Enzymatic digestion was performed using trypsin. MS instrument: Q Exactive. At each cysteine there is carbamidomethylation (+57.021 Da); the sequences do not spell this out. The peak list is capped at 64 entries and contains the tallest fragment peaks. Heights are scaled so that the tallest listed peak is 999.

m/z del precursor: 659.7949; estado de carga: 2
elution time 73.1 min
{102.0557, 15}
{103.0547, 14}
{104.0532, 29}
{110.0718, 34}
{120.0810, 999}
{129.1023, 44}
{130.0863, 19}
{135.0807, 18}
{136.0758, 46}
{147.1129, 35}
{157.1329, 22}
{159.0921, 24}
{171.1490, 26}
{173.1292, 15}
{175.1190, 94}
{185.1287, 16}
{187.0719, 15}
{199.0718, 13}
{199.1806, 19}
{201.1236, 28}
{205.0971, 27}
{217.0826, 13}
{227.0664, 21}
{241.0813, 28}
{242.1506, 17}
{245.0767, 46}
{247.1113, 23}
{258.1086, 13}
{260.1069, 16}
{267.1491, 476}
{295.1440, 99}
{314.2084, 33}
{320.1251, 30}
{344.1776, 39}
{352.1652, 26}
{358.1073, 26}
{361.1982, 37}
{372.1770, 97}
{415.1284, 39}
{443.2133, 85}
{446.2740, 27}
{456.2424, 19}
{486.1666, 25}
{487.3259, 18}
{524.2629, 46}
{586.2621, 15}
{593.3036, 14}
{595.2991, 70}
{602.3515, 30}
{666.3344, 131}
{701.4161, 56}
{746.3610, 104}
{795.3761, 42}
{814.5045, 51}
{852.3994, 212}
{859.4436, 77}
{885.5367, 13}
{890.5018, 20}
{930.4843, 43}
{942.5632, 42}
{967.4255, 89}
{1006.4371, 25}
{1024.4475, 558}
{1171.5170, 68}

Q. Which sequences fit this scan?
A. FFGDGEAAYWR
Assignment confidence: almost certain

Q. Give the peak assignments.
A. 102.0557 = immonium E | 120.0810 = immonium F | 136.0758 = immonium Y | 159.0921 = immonium W | 175.1190 = y1 | 187.0719 = GE internal | 205.0971 = FG internal | 258.1086 = GEA internal | 267.1491 = a2 | 295.1440 = b2 | 320.1251 = FGD internal | 352.1652 = b3 | 361.1982 = y2 | 524.2629 = y3 | 586.2621 = y10^2 | 595.2991 = y4 | 666.3344 = y5 | 795.3761 = y6 | 852.3994 = y7 | 967.4255 = y8 | 1006.4371 = y9-H2O | 1024.4475 = y9 | 1171.5170 = y10

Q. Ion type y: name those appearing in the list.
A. y1, y2, y3, y4, y5, y6, y7, y8, y9 and y10.

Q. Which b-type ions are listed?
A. b2 and b3.

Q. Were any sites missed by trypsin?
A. Missed cleavages: none.